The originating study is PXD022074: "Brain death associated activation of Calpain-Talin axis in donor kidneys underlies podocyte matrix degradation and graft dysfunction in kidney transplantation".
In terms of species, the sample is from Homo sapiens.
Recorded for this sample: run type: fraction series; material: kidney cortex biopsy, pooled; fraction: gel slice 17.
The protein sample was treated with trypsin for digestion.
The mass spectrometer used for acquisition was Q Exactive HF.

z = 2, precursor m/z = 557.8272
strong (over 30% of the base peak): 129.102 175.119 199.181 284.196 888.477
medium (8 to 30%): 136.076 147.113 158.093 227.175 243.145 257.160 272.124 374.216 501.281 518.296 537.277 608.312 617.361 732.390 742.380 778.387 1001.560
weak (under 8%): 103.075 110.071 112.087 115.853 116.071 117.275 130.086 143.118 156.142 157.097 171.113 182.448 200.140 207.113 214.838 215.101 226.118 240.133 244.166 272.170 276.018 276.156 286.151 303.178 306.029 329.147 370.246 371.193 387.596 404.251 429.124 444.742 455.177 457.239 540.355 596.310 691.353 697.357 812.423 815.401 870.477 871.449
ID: IIGVDVNKEK, probability 99%
Mods: none; Chemical formula: C49H87N13O16; Precursor error: +0.4 ppm; Bond coverage: 9 of 9; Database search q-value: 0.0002; From protein: Alcohol dehydrogenase 6 (ADH6, P28332); Protein positions: 220-229; Organism: Homo sapiens; Precursor neutral mass: 1113.640 Da; Residues whose order the peaks leave open: none
Peaks accounted for:
y1-H2O: 129.102
y1-NH3: 130.086
internal IG-CO: 143.118
y1: 147.113
internal GV: 157.097
internal IG: 171.113
a2: 199.181
internal VD: 215.101
b2: 227.175
internal NK: 243.145
internal GVD: 272.124
y2: 276.156
b3: 284.196
internal DVN: 329.147
internal GVDV: 371.193
y3: 404.251
y8++: 444.742
internal DVNK: 457.239
y9++: 501.281
y4: 518.296
y5: 617.361
y6: 732.390
y8-NH3: 871.449
y8: 888.477
y9: 1001.560